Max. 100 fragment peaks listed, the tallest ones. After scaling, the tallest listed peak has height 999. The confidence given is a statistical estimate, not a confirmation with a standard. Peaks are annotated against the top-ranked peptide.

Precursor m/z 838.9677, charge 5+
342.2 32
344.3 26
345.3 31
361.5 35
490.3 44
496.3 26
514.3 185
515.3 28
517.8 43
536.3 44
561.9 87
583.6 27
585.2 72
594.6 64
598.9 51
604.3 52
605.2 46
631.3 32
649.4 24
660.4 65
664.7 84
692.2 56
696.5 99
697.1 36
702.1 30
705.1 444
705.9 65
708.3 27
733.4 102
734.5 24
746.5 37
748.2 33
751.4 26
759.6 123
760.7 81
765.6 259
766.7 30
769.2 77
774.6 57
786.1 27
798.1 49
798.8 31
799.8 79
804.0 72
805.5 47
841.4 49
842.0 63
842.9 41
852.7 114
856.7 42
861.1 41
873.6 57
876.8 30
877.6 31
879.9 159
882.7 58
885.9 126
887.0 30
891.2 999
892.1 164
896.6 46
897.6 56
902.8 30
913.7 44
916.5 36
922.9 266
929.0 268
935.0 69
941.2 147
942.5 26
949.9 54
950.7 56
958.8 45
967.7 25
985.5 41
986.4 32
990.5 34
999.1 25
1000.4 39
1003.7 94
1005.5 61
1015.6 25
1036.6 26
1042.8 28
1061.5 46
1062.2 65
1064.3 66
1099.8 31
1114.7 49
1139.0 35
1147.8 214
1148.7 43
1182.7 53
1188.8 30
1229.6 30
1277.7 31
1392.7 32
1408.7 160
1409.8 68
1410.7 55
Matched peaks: y4 (490.3) | y5 (604.3) | y6 (733.4) | y7 (896.6) | y10 (1182.7) | y12 (1408.7) | y12(2+) (705.1) | b6 (696.5) | b18(2+) (891.2) | b23(2+) (1147.8) | b23(3+) (765.6) | b26(3+) (885.9) | y6 iso1 (734.5) | y12 iso1 (1409.8)
Best match: KPGYIHGGAASTTHGDMVPEDGDPYTQPEDGNYENESVR
Est. probability: 90%
PTMs: none
Elemental formula: C177H260N50O67S
Matched intensity: 35%
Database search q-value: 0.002
Protein: Dystrobrevin alpha (Dtna, Q9D2N4)
Protein's organism: Mus musculus
Neutral mass: 4189.802 Da
Order taken from the database: K1-H6, G7-V18, P19-D23, P24-T26, P28-E29, D30-N32, E36-R39

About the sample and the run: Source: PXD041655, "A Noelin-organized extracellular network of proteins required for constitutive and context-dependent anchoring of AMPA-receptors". The study covers Mus musculus and Rattus norvegicus. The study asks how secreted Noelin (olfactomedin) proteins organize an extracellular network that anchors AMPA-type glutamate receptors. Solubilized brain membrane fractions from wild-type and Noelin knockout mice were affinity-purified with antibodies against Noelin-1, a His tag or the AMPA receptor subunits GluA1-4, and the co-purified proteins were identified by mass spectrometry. The sample: method: Orbitrap Elite, nanoLC-MS/MS, CID top-10, positive; genotype: wild type; treatment: affinity purification with anti-GluA1-4 antibody mix. Protease used: trypsin. Acquired with CID fragmentation. Low-resolution MS/MS; allow 0.5 m/z on fragment masses.